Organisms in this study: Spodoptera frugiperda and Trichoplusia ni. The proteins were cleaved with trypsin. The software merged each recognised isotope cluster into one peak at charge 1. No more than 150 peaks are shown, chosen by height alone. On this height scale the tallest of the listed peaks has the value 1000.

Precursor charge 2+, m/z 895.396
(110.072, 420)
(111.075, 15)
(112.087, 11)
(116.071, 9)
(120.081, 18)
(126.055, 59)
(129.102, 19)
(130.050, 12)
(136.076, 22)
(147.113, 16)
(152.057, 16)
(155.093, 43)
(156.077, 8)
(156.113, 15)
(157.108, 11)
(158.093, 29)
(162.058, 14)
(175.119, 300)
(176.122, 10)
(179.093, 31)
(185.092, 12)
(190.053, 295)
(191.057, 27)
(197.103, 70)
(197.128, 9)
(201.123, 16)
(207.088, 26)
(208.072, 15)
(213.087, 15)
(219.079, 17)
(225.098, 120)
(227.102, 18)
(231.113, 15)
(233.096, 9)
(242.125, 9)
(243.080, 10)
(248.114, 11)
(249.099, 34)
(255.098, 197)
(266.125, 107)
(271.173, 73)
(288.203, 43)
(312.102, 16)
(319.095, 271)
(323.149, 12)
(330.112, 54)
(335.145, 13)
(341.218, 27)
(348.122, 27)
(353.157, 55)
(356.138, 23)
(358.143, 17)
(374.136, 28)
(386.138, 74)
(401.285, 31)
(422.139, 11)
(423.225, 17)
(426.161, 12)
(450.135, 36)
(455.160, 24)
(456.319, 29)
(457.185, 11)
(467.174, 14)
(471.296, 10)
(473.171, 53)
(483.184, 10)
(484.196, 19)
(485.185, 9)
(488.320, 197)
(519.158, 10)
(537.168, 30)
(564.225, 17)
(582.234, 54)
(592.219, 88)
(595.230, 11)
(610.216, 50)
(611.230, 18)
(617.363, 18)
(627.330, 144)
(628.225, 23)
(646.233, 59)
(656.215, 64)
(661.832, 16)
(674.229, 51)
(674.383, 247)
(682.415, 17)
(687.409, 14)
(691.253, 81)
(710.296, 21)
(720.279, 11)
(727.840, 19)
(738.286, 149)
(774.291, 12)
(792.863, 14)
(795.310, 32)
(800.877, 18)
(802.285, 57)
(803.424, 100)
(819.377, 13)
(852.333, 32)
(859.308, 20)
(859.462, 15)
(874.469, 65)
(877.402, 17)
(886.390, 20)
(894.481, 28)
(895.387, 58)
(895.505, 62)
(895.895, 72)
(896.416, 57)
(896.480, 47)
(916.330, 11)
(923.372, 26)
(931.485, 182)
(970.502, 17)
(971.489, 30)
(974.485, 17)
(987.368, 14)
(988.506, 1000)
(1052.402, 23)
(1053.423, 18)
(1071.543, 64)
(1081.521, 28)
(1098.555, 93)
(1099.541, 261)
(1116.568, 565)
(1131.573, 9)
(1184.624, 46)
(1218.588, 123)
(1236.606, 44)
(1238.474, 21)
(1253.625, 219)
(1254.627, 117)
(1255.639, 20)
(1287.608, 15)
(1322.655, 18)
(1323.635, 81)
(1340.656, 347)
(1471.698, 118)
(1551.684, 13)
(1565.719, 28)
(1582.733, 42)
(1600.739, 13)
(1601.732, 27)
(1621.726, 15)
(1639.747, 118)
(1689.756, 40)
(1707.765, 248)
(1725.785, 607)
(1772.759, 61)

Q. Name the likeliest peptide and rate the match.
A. [Acetyl]-M[Oxidation]EMSHQGGAEGESLLR
Confidence in the match: 0.99
Not ruled out: none found

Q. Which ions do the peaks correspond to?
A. 175.119 -> y1, 288.203 -> y2, 401.285 -> y3, 488.320 -> y4, 617.363 -> y5, 674.383 -> y6, 803.424 -> y7, 874.469 -> y8, 931.485 -> y9, 988.506 -> y10, 1116.568 -> y11, 1253.625 -> y12, 1340.656 -> y13, 1471.698 -> y14, 1600.739 -> y15, 800.877 -> y15^2+, 190.053 -> b1, 319.095 -> b2, 450.135 -> b3, 537.168 -> b4, 674.229 -> b5, 802.285 -> b6, 859.308 -> b7, 916.330 -> b8, 987.368 -> b9, 157.108 -> y1-H2O, 158.093 -> y1-NH3, 271.173 -> y2-NH3, 471.296 -> y4-NH3, 970.502 -> y10-H2O, 1098.555 -> y11-H2O, 1099.541 -> y11-NH3, 1236.606 -> y12-NH3, 1322.655 -> y13-H2O, 1323.635 -> y13-NH3, 661.832 -> y13-H2O^2+, 727.840 -> y14-NH3^2+, 1582.733 -> y15-H2O, 255.098 -> b2-CH4SO, 386.138 -> b3-CH4SO, 473.171 -> b4-CH4SO, 519.158 -> b4-H2O, 656.215 -> b5-H2O, 738.286 -> b6-CH4SO, 795.310 -> b7-CH4SO, 852.333 -> b8-CH4SO, 923.372 -> b9-CH4SO, 485.185 -> b9-H2O^2+, 1238.474 -> b12-CH4SO, 1551.684 -> b15-CH4SO, 162.058 -> a1, 422.139 -> a3, 646.233 -> a5, 774.291 -> a6, 886.390 -> precursor-H2O^2+, 197.103 -> internal SH-CO, 201.123 -> internal SL, 207.088 -> internal SH-H2O, 219.079 -> internal MS, 225.098 -> internal SH, 266.125 -> internal HQ, 323.149 -> internal HQG, 330.112 -> internal EMS-H2O, 335.145 -> internal SHQ-H2O, 348.122 -> internal EMS, 353.157 -> internal SHQ, 356.138 -> internal MSH, 484.196 -> internal MSHQ, 110.072 -> immonium H, 112.087 -> immonium R-NH3, 111.075 -> immonium H iso1, 176.122 -> y1 iso1, 191.057 -> b1 iso1, 1254.627 -> y12 iso1, 1255.639 -> y12 iso2

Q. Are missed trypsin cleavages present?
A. There are none.

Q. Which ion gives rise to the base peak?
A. The signal at m/z 988.506 corresponds to y10, namely the last 10 residues (GGAEGESLLR), charge 1+.

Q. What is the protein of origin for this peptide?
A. Equilibrative nucleoside transporter 1 isoform X1 (LOC118270269, A0A9R0DW17, Spodoptera frugiperda), residues 1 to 16.